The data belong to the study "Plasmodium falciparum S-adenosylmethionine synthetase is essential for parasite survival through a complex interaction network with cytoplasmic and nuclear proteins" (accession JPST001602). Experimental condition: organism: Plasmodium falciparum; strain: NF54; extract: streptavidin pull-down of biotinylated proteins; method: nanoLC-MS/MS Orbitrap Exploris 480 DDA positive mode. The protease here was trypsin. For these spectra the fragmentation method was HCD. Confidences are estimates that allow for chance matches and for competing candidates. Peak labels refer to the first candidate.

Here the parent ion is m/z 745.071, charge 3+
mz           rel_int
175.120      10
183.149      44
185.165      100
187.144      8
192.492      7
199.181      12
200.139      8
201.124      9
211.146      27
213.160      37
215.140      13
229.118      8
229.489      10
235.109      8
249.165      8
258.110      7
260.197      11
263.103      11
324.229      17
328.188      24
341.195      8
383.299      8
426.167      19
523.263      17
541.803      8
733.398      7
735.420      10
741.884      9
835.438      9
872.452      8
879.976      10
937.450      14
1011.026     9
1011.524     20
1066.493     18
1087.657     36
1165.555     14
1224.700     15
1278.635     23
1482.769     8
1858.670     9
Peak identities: y2 +LK 260.20 | y3++ +L 187.14 | y9 1087.66 | y10 +H 1224.70 | y14++ 879.98 | y16++ +DF 1011.03 | b2 +VI 213.16 | b3 +D 328.19 | b6-H2O 733.40 | a2 185.17 | internal PL-CO 183.15 | internal ID-CO 201.12 | internal PL 211.15 | internal ID 229.12 | internal DF-CO 235.11 | internal DF 263.10 | internal DFY 426.17 | y16++ M+1 1011.52
Rank 1: VIDFYIEEHPLNLYNLLK
P(correct): 0.90
Calculated mass: 2232.1831 Da | Cleavages seen: 7 of 17 | Measured neutral mass: 2232.191 Da